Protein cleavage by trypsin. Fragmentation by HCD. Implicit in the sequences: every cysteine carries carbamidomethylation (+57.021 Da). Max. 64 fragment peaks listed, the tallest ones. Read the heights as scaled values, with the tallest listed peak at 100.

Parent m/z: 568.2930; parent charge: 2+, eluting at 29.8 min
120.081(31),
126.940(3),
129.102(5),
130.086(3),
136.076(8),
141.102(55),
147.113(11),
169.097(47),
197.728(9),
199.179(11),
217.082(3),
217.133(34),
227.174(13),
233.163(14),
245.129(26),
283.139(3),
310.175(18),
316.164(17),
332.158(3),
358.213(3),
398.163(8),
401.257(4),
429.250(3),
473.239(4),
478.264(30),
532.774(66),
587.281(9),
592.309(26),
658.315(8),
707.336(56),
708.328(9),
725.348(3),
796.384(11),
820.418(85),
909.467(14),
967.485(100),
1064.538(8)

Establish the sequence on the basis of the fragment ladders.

For precursor m/z 568.2930 and charge 2+: neutral mass 1134.571 Da.

Series: y; read from: C-terminus; start: water plus a proton (19.018):
y1 147.113: +128.095 = K
y2 310.175: +163.062 = Y
y4 478.264: +168.089 = perhaps A + P (order unknown)
y5 592.309: +114.045 = N
y6 707.336: +115.027 = D
y7 820.418: +113.082 = L/I
y8 967.485: +147.067 = F
y9 1064.538: +97.053 = P
MH+ exceeds the last y ion by 71.04, corresponding to A

Beginning at a proton (1.007), read the b ions from the N-terminus:
b2 169.097: +168.090 = perhaps A + P (order unknown)
b3 316.164: +147.067 = F
b4 429.250: +113.086 = L/I
b6 658.315: +229.065 = perhaps D + N (order unknown)

Result: APFLDN(168.089 Da)YK, incomplete where a mass is shown. L stands for leucine or isoleucine, which have the same mass.

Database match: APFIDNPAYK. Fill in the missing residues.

PA accounts for the 168.089 gap (calc. 168.090).
Calculated mass 1134.571 Da; observed 1134.571 Da.

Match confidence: 0.99
Fragment annotation:
* 120.08 = imm(F)
* 129.10 = y1-H2O+
* 130.09 = y1-NH3+
* 136.08 = imm(Y)
* 141.10 = a2+
* 147.11 = y1+
* 169.10 = b2+
* 217.13 = PF-CO internal
* 245.13 = PF internal
* 283.14 = NPA internal
* 310.18 = y2+
* 316.16 = b3+
* 332.16 = PAY internal
* 358.21 = PFI internal
* 398.16 = DNPA internal
* 401.26 = a4+
* 429.25 = b4+
* 473.24 = PFID internal
* 478.26 = y4+
* 532.77 = y9++
* 587.28 = PFIDN internal
* 592.31 = y5+
* 658.32 = b6+
* 707.34 = y6+
* 820.42 = y7+
* 967.49 = y8+
* 1064.54 = y9+